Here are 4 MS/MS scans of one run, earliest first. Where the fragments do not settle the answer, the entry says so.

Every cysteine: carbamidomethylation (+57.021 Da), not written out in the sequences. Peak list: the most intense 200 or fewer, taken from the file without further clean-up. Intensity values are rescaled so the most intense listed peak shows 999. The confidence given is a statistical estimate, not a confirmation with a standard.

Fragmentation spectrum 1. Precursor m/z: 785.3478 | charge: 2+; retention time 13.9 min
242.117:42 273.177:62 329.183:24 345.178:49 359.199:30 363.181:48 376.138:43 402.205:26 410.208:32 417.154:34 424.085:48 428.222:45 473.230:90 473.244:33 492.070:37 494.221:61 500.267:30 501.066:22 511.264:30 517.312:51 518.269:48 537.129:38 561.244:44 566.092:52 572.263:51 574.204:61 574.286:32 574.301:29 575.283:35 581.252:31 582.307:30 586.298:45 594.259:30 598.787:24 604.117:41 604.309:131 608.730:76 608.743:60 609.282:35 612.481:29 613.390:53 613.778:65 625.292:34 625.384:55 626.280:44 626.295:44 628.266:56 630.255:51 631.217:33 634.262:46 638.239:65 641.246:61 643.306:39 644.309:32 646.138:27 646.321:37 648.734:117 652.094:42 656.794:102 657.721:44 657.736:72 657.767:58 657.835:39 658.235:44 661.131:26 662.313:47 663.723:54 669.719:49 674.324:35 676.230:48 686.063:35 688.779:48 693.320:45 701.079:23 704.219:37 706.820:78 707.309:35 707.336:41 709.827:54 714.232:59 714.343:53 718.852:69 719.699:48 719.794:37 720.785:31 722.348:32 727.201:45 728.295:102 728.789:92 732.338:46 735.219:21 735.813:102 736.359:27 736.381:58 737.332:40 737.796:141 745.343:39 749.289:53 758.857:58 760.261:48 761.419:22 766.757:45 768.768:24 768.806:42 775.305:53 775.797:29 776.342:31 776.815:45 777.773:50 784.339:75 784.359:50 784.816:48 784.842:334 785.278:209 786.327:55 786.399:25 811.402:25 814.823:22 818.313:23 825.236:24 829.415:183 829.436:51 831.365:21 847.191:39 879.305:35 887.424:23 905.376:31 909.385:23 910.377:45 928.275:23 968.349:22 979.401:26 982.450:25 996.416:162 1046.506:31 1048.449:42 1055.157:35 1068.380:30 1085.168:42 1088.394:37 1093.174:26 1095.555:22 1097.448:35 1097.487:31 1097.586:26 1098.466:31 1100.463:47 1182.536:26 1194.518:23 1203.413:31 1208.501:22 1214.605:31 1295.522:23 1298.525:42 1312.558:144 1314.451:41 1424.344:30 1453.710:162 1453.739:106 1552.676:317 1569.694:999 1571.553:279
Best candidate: ASVSQTS[+79.9663]PQSASSPR (prob. 90%)
Chemical formula: C59H101N20O28P
Backbone bonds with an ion: 8 of 14
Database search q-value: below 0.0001
Peak identities:
345.18 b4
359.20 y3
428.22 y4-18
473.23 b5
574.29 b6
586.30 y6-18
604.31 y6
643.31 b7-98
644.31 b7-98+i
714.34 y7-18
736.36 precursor-98^2
776.34 precursor-18^2
811.40 y8-18
829.42 y8
979.40 y9-17
996.42 y9
1097.45 y10
1208.50 y11-17
1295.52 y12-17
1298.53 b13
1312.56 y12
1569.69 precursor

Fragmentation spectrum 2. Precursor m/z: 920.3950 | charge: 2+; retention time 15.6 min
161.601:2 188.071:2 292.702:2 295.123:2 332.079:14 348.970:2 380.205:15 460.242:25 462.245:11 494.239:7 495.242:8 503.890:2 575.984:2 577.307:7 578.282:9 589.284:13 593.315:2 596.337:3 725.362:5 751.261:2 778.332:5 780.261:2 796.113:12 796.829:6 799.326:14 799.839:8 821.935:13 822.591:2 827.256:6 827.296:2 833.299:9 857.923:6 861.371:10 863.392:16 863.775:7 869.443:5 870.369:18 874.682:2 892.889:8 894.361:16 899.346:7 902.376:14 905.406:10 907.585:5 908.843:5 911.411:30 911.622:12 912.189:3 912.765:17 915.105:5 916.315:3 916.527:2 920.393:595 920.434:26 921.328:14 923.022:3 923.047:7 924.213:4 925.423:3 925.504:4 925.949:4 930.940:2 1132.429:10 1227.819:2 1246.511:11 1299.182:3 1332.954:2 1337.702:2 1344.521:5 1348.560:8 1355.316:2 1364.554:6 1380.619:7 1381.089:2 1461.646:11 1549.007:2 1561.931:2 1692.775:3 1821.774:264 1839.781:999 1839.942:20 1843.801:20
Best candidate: ELHNT[+79.9663]PYGTASEPSEK (prob. 45%); else ELHNTPY[+79.9663]GTASEPSEK (prob. 35%)
The site of the modification is ambiguous.
Peak identities (top candidate):
460.24 y4
494.24 b4
589.28 y5
799.33 y14^2
905.41 y9
920.39 precursor^2
1839.78 precursor

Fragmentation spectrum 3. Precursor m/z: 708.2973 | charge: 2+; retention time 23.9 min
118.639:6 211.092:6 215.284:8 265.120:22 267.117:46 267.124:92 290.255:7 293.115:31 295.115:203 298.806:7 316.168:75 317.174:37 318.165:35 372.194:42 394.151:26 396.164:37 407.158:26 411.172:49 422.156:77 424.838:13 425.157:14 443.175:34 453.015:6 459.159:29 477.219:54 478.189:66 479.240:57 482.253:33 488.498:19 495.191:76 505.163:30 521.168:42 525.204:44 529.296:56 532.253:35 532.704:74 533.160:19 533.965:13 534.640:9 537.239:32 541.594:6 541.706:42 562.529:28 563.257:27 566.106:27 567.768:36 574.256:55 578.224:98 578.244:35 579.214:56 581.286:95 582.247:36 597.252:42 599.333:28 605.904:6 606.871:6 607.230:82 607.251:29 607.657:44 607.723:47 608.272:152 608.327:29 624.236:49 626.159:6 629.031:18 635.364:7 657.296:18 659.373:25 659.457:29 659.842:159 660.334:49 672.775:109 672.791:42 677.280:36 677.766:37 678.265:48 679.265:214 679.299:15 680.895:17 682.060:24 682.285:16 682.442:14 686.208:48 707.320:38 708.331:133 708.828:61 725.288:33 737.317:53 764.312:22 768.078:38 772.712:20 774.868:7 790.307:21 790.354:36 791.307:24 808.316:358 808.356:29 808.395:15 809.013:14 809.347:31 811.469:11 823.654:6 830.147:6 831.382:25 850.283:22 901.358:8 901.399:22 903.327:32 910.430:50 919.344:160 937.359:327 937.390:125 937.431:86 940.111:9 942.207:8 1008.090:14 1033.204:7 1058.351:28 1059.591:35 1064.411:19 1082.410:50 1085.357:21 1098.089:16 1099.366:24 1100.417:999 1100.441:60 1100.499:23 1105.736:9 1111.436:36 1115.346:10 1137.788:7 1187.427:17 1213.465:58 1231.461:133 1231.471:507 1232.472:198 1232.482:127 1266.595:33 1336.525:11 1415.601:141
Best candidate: AIMYEETTY[+79.9663]SK (prob. 99%)
Chemical formula: C59H91N12O24PS
Backbone bonds with an ion: 7 of 10
Peak identities:
265.12 YE-28 internal
293.12 YE internal
316.17 b3
317.17 b3+i
422.16 YEE internal
459.16 y3-18
479.24 b4
537.24 IMYE internal
541.71 y8-18^2
578.22 y4
607.23 y9-18^2
607.72 y9-17^2
608.27 b5
672.78 y10^2
679.27 y5
737.32 b6
790.31 y6-18
808.32 y6
919.34 y7-18
937.36 y7
1082.41 y8-18
1100.42 y8
1213.47 y9-18
1231.46 y9
1232.47 y9+i

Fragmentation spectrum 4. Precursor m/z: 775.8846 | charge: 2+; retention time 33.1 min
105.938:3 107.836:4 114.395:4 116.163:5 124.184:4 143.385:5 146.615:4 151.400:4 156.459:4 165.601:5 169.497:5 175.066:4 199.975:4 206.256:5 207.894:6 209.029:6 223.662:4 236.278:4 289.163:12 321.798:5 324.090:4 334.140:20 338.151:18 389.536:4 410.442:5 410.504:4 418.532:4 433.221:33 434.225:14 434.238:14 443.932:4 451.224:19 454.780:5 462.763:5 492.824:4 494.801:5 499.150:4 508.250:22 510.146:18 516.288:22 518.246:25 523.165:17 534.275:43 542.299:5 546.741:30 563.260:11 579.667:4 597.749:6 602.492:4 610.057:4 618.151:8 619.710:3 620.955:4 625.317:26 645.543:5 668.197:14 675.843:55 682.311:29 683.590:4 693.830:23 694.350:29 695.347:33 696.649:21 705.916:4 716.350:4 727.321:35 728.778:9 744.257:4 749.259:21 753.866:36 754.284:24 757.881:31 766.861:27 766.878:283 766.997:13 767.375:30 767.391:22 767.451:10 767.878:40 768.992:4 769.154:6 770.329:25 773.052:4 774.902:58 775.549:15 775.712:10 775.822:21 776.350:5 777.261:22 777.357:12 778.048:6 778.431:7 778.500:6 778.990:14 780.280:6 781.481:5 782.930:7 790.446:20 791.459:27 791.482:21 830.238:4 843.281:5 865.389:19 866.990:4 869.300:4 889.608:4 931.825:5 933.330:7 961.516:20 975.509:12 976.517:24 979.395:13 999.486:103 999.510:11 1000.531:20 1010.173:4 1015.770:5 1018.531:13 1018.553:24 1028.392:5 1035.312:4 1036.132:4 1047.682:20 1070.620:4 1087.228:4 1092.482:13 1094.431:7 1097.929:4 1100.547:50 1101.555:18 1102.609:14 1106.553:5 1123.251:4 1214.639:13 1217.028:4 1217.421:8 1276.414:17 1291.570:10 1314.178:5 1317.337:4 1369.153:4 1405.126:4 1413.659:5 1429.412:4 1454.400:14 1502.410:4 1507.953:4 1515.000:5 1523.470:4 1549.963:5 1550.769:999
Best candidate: EAHLTPY[+79.9663]SLQAIK (prob. 95%)
Chemical formula: C67H108N17O23P
Backbone bonds with an ion: 7 of 12
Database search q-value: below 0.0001
Peak identities:
338.15 b3
433.22 b4-18
434.23 b4-18+i
451.22 b4
534.28 b5-18
546.74 b9^2
675.84 y11^2
693.83 b12-18^2
766.88 precursor-18^2
767.38 precursor-18^2+i
767.88 precursor-18^2+2i
979.40 b8
999.49 y8
1092.48 b9
1100.55 y9
1101.56 y9+i
1291.57 b11
1550.77 precursor

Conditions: Biological source: Homo sapiens. Sample conditions: strain: HEK293T; material: cell lysate; extract: TiO2 phosphopeptide enrichment. Digestion was done with trypsin.